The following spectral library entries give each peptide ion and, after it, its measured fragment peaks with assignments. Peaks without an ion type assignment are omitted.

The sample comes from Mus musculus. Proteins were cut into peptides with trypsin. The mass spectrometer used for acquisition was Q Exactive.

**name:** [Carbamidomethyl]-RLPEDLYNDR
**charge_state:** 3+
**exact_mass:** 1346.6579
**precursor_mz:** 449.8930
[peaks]
136.076 27.5 "immonium Y" | 158.092 5.8 "y_1-NH3" |
175.119 28.1 "y_1" | 214.130 3.1 "b_1" |
227.103 2.2 "internal-PE" | 273.120 2.6 "y_2-NH3" |
290.146 5.3 "y_2" | 299.219 13.0 "a_2" |
327.214 31.9 "b_2" | 342.129 6.4 "internal-PED" |
387.162 7.0 "y_3-NH3" | 404.189 32.8 "y_3" |
525.314 6.1 "a_4" | 550.226 2.1 "y_4-NH3" |
553.310 11.9 "b_4" | 567.252 64.5 "y_4" |
650.326 7.9 "b_5-H2O" | 668.337 100.0 "b_5" |
680.337 12.6 "y_5" | 781.422 11.5 "b_6" |
795.367 6.0 "y_6"
Reliability: 85%